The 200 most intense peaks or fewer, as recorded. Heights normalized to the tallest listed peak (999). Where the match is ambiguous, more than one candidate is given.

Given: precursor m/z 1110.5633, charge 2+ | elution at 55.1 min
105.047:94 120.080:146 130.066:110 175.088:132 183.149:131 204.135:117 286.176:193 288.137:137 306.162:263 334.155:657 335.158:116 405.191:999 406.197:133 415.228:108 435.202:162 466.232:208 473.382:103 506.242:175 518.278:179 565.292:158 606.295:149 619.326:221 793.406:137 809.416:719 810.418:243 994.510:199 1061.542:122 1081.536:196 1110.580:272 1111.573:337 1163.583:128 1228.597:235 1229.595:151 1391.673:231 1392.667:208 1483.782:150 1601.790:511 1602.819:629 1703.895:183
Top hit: FWALTPIYFSGQPFVFDGK
Probability: 99%
PTMs: none
Formula: C112H150N22O26
Calculated monoisotopic mass: 2219.1092 Da
Precursor mass error: +1.3 ppm
Intensity explained: 67%
Source protein: Lipoprotein (Celly_2271, F0RGA0)
Protein positions: 149-167
Taxon: Cellulophaga lytica
Observed mass: 2219.112 Da
Order taken from the database: F1-W2, P6-I7, G11-Q12, P13-F14, F16-D17, G18-K19
Peaks accounted for: 405.191 b(3), 809.416 y(7), 334.155 b(2), 1601.790 y(14), 306.162 a(2), 810.418 y(7) 13C, 1228.597 y(11), 1391.673 y(12), 619.326 b(5), 466.232 y(4), 1392.667 y(12) 13C, 994.510 y(9), 1081.536 y(10), 286.176 ALT internal, 518.278 b(4), 565.292 y(5), 1229.595 y(11) 13C, 606.295 y(11)-NH3^2+, 120.080 imm(F), 406.197 b(3) 13C, 204.135 y(2), 335.158 b(2) 13C

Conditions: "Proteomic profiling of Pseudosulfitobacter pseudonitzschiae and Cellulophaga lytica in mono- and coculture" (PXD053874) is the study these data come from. Organisms in this study: Cellulophaga lytica and Pseudosulfitobacter pseudonitzschiae. The sample: material: cells from agar colonies; medium: RMAR agar (1.2% agar). Proteins were cut into peptides with trypsin. Acquisition: HCD on Orbitrap Exploris 480.